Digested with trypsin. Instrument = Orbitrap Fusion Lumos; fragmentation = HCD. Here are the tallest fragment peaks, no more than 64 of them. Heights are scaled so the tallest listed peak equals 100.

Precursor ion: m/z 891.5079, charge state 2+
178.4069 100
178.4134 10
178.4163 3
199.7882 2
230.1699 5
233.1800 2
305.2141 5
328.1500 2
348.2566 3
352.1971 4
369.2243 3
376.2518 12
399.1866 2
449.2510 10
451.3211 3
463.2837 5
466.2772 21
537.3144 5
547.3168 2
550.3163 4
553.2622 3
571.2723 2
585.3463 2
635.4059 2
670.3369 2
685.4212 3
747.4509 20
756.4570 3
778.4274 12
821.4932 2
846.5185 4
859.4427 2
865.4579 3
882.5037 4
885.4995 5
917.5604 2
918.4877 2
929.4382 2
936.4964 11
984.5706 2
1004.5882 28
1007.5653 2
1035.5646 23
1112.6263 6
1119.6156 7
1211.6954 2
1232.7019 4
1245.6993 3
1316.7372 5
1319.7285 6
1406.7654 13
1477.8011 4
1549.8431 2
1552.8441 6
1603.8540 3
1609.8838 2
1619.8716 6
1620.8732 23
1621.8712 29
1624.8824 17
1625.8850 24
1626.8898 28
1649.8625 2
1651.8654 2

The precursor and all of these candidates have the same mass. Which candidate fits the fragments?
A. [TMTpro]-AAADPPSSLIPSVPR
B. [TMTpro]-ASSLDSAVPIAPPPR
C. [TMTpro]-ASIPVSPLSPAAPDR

Answer: B, [TMTpro]-ASSLDSAVPIAPPPR.

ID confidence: very high, 99%
Ions assigned: 305.2141: tag ion, 348.2566: a1, 352.1971: y3-NH3, 369.2243: y3, 376.2518: b1, 449.2510: y4-NH3, 463.2837: b2, 466.2772: y4, 537.3144: y5, 550.3163: b3, 747.4509: y7, 778.4274: b5, 846.5185: y8, 865.4579: b6, 882.5037: precursor-H2O++, 917.5604: y9, 918.4877: b7-H2O, 936.4964: b7, 1004.5882: y10, 1007.5653: a8, 1035.5646: b8, 1119.6156: y11, 1232.7019: y12, 1245.6993: b10, 1316.7372: b11, 1319.7285: y13, 1406.7654: y14